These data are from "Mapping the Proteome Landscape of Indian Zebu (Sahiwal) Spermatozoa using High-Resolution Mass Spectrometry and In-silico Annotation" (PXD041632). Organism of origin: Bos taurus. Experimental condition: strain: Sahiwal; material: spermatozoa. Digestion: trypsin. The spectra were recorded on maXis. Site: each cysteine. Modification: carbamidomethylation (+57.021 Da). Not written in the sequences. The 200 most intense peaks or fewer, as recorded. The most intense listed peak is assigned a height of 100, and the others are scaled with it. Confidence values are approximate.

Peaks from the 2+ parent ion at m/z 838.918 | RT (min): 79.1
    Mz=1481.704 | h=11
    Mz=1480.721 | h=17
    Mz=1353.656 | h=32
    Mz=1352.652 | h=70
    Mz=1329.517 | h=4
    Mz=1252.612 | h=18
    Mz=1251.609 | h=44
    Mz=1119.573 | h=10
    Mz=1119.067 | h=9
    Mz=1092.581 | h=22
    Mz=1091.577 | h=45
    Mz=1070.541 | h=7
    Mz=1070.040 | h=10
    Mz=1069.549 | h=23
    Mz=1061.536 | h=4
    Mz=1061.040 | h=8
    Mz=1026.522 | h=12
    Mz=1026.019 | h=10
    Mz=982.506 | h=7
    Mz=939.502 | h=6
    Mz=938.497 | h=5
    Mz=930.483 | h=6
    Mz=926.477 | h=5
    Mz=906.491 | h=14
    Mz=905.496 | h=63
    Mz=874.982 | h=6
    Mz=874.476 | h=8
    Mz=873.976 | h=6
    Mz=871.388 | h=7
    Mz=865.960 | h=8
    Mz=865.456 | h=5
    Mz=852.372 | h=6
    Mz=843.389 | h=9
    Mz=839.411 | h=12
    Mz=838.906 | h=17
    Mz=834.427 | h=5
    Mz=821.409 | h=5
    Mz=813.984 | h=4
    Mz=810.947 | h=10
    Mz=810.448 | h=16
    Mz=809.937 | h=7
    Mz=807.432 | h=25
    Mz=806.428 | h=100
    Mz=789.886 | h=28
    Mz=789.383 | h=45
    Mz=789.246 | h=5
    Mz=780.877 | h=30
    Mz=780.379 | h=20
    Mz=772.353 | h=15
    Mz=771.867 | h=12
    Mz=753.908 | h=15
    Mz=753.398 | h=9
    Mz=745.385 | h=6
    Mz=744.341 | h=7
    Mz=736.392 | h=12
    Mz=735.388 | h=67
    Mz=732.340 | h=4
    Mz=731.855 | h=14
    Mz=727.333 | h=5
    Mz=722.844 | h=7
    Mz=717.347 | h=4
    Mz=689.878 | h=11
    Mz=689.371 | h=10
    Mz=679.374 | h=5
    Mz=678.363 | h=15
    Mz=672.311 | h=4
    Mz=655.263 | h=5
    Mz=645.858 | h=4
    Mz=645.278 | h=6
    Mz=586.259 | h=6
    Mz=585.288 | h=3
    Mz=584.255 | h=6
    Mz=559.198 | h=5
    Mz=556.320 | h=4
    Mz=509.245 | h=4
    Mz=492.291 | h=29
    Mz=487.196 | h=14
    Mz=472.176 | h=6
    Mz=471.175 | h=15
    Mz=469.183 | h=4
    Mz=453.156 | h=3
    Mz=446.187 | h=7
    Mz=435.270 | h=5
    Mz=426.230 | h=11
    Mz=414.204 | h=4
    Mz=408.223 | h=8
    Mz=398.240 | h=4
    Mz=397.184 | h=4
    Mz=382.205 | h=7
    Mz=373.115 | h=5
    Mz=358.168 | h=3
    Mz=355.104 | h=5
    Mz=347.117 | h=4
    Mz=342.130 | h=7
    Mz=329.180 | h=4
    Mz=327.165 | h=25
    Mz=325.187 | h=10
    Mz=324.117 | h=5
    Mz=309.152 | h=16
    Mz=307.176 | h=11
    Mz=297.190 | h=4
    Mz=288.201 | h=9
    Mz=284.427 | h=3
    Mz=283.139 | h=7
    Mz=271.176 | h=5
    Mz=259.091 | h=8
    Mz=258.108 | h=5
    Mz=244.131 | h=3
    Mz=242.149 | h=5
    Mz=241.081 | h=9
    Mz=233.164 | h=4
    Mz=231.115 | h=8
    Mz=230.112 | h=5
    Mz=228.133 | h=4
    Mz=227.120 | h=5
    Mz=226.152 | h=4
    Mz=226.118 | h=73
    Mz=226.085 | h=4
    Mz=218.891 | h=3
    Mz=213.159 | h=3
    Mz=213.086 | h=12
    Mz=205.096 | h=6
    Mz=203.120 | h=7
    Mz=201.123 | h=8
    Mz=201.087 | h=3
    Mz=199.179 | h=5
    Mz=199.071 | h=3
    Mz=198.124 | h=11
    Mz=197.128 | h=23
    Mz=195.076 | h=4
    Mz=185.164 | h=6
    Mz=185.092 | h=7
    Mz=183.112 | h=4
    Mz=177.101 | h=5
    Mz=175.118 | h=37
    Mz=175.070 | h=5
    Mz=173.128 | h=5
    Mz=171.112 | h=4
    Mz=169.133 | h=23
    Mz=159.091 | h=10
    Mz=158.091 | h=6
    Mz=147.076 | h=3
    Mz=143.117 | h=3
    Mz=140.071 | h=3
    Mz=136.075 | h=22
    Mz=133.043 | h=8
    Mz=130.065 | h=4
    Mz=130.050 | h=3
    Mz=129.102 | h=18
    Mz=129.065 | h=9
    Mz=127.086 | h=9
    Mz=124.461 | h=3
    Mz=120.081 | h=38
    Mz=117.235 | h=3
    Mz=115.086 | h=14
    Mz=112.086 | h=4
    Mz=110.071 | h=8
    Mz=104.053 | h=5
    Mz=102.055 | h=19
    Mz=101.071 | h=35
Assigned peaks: 175.118 (y1 +R), 288.201 (y2 +L), 435.270 (y3 +F), 492.291 (y4 +G), 678.363 (y5 +W), 735.388 (y6 +G), 806.428 (y7 +A), 905.496 (y8 +V), 1091.577 (y9 +W), 1251.609 (y10 +C), 1352.652 (y11 +T), 1480.721 (y12 +Q), 789.383 (y13^2+ +P), 197.128 (b2 +VP), 325.187 (b3 +Q), 426.230 (b4 +T), 586.259 (b5 +C), 772.353 (b6 +W), 158.091 (y1-NH3), 271.176 (y2-NH3), 731.855 (y12-H2O^2+), 732.340 (y12-NH3^2+), 780.379 (y13-H2O^2+), 780.877 (y13-NH3^2+), 307.176 (b3-H2O), 408.223 (b4-H2O), 169.133 (a2), 297.190 (a3), 398.240 (a4), 129.065 (int. AG), 143.117 (int. VA-CO), 171.112 (int. VA), 177.101 (int. GF-CO), 198.124 (int. PQ-CO), 205.096 (int. GF), 226.118 (int. PQ), 228.133 (int. VAG), 230.112 (int. QT), 309.152 (int. PQT-H2O), 327.165 (int. PQT), 347.117 (int. CW), 446.187 (int. CWV), 487.196 (int. PQTC), 101.071 (immonium Q), 112.086 (immonium R-NH3), 120.081 (immonium F), 133.043 (immonium C(cam)), 159.091 (immonium W), 227.120 (int. PQ M+1), 736.392 (y6 M+1), 789.886 (y13^2+ M+1), 807.432 (y7 M+1), 1092.581 (y9 M+1), 1252.612 (y10 M+1), 1353.656 (y11 M+1)
First choice: VPQTCWVAGWGFLR 0.99
Mods: only the fixed ones | Intensity explained: 61% | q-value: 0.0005 | Measured neutral mass: 1675.821 Da | Order not shown by the fragments: none